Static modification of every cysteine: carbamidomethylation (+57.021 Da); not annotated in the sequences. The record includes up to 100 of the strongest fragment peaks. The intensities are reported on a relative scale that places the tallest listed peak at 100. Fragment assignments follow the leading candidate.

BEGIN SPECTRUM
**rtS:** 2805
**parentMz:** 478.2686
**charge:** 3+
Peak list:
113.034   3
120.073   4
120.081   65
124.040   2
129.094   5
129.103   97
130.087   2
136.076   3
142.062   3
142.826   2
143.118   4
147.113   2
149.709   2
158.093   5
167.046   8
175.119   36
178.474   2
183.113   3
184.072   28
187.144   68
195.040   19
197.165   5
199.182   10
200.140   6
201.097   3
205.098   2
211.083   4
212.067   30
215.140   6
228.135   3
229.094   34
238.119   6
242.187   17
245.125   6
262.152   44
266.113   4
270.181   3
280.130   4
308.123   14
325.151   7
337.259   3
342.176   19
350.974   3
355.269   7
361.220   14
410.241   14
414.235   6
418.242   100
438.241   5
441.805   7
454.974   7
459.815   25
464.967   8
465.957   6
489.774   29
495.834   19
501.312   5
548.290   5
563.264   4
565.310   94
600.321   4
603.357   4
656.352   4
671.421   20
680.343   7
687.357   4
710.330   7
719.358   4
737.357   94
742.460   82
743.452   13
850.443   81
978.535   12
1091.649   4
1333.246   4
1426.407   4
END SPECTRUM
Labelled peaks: {"imm F": 120.081, "y(1)-NH3+": 158.093, "y(1)+": 175.119, "int. NL-CO": 200.140, "a(2)+": 201.097, "int. FG": 205.098, "b(2)-H2O+": 211.083, "b(2)-NH3+": 212.067, "int. NL": 228.135, "b(2)+": 229.094, "int. LK": 242.187, "y(2)-NH3+": 245.125, "y(2)+": 262.152, "b(3)-NH3+": 325.151, "b(3)+": 342.176, "int. LLK": 355.269, "y(3)+": 361.220, "int. KIGD": 414.235, "y(4)+": 418.242, "y(9)++": 489.774, "y(5)+": 565.310, "y(6)+": 680.343, "y(7)+": 737.357, "y(8)+": 850.443, "y(9)+": 978.535}
Suggested sequence: NNLLKIGDFGVSR, confident
PTMs: none; Molecular formula: C63H105N19O19; Calculated mass: 1431.7834 Da; Matched intensity: 56%; Cleavages seen: 11 of 12; Protein: Serine/threonine-protein kinase Nek11 (NEK11, Q8NG66); Protein positions: 168-180; Species: Homo sapiens; Order taken from the database: none

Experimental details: Sample species: Homo sapiens. The proteins had been digested by trypsin. Fragmentation type: HCD.